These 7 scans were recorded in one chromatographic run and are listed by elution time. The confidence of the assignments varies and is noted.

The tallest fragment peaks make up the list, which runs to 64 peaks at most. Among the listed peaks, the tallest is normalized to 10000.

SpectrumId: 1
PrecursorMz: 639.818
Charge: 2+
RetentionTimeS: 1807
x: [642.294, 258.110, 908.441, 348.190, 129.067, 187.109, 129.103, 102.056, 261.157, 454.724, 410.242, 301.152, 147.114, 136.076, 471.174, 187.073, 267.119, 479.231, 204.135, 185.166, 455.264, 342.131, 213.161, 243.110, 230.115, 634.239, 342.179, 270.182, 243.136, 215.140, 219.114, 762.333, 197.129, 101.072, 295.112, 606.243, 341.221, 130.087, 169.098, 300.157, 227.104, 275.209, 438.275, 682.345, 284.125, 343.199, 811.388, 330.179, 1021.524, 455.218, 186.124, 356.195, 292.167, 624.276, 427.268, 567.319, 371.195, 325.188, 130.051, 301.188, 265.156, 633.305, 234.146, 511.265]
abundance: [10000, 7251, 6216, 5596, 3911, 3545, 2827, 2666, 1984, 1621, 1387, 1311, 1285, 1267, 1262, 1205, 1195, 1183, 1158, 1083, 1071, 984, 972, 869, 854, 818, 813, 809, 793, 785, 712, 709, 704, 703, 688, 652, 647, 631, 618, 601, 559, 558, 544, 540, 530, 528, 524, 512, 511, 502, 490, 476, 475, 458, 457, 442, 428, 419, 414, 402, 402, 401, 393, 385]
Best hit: AGELPEDEYKK [0.99]
Mods: none | Elemental formula: C56H87N13O21 | Cleavages seen: 9 of 10 | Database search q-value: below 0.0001 | Protein's organism: Candida albicans
Peaks accounted for:
a2 101.07
imm(E) 102.06
b2 129.07
y1-H2O 129.10
y1-NH3 130.09
imm(Y) 136.08
y1 147.11
a3 230.12
b3 258.11
y2 275.21
int. GEL 300.16
int. PED 342.13
a4 343.20
b4 371.20
y3 438.28
y7(2+) 454.72
int. LPED 455.22
int. PEDE 471.17
y8(2+) 511.27
y4 567.32
int. PEDEY 634.24
y5 682.35
int. PEDEYK 762.33
y6 811.39
y7 908.44
y8 1021.52

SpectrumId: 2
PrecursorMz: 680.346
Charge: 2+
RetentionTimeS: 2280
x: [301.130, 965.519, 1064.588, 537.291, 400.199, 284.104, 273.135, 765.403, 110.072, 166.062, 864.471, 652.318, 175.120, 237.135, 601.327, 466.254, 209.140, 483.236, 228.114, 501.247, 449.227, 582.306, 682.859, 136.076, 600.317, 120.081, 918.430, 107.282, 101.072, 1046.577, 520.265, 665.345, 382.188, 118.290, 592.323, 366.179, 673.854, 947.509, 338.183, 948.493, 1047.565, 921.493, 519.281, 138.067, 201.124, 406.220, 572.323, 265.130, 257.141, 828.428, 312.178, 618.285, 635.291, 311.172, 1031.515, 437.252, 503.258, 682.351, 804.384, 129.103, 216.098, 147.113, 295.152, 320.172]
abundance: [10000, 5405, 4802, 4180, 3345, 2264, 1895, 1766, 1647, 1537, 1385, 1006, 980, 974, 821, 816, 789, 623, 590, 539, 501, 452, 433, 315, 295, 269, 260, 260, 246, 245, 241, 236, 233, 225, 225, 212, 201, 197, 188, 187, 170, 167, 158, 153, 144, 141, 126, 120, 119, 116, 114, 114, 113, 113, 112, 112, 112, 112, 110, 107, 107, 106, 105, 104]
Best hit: ISQINSVDAEQR [0.90]
Mods: none | Elemental formula: C55H94N18O22 | Cleavages seen: 7 of 11 | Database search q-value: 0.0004 | Protein's organism: Candida albicans
Peaks accounted for:
imm(Q) 101.07
y1 175.12
b2 201.12
b3-H2O 311.17
y4 503.26
y5 618.29
y7 804.38
y8 918.43
y9 1031.52

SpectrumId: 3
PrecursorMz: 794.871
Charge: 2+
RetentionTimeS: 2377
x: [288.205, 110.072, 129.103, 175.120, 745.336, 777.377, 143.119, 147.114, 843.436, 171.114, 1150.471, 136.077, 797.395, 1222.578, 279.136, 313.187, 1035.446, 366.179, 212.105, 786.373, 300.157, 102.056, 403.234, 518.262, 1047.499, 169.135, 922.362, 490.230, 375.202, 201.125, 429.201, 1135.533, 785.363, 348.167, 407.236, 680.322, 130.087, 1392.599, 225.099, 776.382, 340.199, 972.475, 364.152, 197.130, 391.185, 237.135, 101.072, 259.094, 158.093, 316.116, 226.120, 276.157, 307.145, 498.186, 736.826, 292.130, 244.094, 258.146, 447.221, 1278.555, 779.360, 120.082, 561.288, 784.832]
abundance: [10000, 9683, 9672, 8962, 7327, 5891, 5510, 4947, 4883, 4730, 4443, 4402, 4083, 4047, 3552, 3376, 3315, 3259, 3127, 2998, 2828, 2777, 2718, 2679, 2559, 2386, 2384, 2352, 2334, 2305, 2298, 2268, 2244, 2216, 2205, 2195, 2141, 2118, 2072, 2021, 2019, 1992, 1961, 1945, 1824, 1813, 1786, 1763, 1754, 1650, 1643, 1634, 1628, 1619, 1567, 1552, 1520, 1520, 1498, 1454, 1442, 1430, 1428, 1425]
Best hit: VPNKDLEGMDDAER [0.99]
Mods: none | Elemental formula: C64H105N19O26S | Cleavages seen: 9 of 13 | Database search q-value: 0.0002 | Protein's organism: Candida albicans
Peaks accounted for:
imm(E) 102.06
y1-NH3 158.09
a2 169.14
y1 175.12
b2 197.13
int. LEG 300.16
int. DAE 316.12
int. PNK 340.20
y3 375.20
y4 490.23
y13-NH3(2+) 736.83
y13(2+) 745.34
y8 922.36
y9 1035.45
y10 1150.47
y11 1278.56
y12 1392.60

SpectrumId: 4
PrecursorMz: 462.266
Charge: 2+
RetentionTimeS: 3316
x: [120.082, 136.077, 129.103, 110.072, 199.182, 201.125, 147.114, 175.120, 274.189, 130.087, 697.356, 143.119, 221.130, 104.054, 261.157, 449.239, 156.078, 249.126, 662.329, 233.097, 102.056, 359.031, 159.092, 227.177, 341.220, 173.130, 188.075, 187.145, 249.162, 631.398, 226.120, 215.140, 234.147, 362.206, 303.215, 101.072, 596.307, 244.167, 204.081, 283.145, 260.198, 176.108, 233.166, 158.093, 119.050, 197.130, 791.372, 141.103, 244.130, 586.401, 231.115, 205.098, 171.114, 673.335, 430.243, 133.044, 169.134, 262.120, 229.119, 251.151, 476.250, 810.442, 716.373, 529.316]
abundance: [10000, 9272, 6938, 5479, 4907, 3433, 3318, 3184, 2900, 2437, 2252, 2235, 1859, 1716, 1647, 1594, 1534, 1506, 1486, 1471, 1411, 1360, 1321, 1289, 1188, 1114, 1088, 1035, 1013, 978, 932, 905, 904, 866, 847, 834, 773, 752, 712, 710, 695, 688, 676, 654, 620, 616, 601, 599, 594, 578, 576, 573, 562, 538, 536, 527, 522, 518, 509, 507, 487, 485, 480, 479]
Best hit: LLTFSTNK [0.99]
Mods: none | Elemental formula: C42H70N10O13 | Cleavages seen: 7 of 7 | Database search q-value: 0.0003 | Protein's organism: Candida albicans
Peaks accounted for:
imm(F) 120.08
y1-H2O 129.10
y1-NH3 130.09
y1 147.11
a2 199.18
b2 227.18
y2-NH3 244.13
y2 261.16
y3 362.21
y4 449.24
y5 596.31
y6 697.36
y7 810.44

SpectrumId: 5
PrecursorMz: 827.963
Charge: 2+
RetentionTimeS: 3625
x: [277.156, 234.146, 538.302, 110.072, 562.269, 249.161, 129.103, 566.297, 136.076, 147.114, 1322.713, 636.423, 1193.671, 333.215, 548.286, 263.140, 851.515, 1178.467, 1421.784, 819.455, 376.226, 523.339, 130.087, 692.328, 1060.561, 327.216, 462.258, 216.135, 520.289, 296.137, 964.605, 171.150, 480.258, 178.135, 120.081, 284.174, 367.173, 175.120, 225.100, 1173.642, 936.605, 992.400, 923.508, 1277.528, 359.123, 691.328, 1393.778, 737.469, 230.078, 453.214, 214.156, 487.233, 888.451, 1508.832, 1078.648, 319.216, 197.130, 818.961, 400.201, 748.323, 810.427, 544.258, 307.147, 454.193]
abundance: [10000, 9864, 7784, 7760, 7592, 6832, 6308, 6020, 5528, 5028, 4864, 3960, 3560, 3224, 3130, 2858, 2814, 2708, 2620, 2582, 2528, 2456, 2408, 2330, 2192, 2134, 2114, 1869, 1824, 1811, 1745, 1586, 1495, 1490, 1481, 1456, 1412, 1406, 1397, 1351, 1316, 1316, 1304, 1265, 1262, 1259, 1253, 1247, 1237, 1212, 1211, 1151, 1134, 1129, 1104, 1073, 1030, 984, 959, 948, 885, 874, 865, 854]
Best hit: RVAPVITNINDEVSK [0.99]
Mods: none | Elemental formula: C71H123N21O24 | Cleavages seen: 11 of 14 | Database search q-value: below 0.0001 | Protein's organism: Candida albicans
Peaks accounted for:
y1-H2O 129.10
y1-NH3 130.09
y1 147.11
y2-H2O 216.14
y2 234.15
b3 327.22
y3 333.22
int. NDE 359.12
y4 462.26
b5 523.34
b6 636.42
y6 691.33
b7 737.47
parent-H2O(2+) 818.96
parent-NH3(2+) 819.46
b8 851.52
a9 936.61
b9 964.61
b10 1078.65
b11 1193.67
b12 1322.71
b13 1421.78

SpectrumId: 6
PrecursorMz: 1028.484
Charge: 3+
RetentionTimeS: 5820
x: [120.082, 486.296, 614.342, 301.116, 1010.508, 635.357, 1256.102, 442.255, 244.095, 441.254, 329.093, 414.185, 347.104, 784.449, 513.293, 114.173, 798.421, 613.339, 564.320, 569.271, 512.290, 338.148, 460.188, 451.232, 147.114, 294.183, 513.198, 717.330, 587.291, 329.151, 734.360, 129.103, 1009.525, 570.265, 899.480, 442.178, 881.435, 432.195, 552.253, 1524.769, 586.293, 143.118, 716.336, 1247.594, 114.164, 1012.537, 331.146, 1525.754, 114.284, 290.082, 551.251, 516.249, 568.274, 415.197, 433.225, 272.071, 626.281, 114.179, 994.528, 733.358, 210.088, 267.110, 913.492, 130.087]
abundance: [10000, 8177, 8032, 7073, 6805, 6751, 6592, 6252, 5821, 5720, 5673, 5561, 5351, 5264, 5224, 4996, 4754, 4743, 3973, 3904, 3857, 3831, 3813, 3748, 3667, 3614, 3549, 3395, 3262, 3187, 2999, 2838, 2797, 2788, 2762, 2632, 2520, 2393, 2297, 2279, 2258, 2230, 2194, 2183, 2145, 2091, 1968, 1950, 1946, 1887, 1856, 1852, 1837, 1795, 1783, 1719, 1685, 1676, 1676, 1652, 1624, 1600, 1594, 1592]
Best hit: EC(+57.02)GILPADNDITNNQAAYEKENSEFIK [0.60]
Peaks accounted for:
imm(F) 120.08
y1-H2O 129.10
y1-NH3 130.09
y1 147.11
b2-H2O 272.07
b2 290.08
int. ADN 301.12
b3-H2O 329.09
int. C(+57.02)GI 331.15
b3 347.10
a4 432.20
b4-H2O 442.18
b4 460.19
int. PADND 513.20
int. PADNDI 626.28
y8 994.53
y22(2+) 1256.10

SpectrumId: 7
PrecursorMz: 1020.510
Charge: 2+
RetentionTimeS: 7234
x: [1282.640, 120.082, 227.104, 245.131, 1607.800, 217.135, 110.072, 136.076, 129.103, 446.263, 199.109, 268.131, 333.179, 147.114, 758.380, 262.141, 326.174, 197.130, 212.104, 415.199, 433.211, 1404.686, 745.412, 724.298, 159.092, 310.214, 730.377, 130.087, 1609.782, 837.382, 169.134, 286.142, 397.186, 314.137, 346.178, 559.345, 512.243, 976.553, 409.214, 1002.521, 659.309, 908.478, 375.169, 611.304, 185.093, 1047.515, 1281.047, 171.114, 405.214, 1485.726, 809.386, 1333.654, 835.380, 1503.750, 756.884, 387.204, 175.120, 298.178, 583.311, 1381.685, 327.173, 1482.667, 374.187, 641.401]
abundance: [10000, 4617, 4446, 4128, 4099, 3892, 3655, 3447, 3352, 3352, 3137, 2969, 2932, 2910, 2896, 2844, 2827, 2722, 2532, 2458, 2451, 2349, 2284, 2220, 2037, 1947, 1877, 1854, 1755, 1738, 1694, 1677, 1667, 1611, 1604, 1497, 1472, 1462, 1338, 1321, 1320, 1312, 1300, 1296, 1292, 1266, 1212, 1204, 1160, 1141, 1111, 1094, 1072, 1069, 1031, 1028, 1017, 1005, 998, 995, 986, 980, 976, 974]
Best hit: FPTSPEVPNYYGEILADK [0.99]
Mods: none | Elemental formula: C95H138N20O30 | Cleavages seen: 12 of 17 | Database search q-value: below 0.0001 | Protein's organism: Candida albicans
Peaks accounted for:
imm(F) 120.08
y1-H2O 129.10
y1-NH3 130.09
imm(Y) 136.08
y1 147.11
int. VP-CO 169.13
int. PT-CO 171.11
int. SP 185.09
int. VP 197.13
int. PT 199.11
int. PN 212.10
a2 217.14
int. PE 227.10
b2 245.13
y2 262.14
int. PTS-H2O 268.13
int. PTS 286.14
int. SPE 314.14
int. PEV 326.17
y3 333.18
b3 346.18
int. PNY 375.17
a4 405.21
b4-H2O 415.20
b4 433.21
y4 446.26
y5 559.35
int. PTSPEV 611.30
b6 659.31
int. PNYYGE 724.30
a7 730.38
y7 745.41
b7 758.38
y8 908.48
y11 1282.64
y14 1607.80

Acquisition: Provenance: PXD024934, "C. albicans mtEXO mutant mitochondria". Organism of origin: Candida albicans. Isolated mitochondria; filter-aided sample preparation with trypsin digestion on 30 kDa spin filters; LC-MS/MS on an LTQ Orbitrap Elite. Sample conditions: material: isolated mitochondria; extract: FASP trypsin digest. Enzyme used for proteolysis: trypsin. The instrument was LTQ Orbitrap Elite, and the fragmentation method was HCD.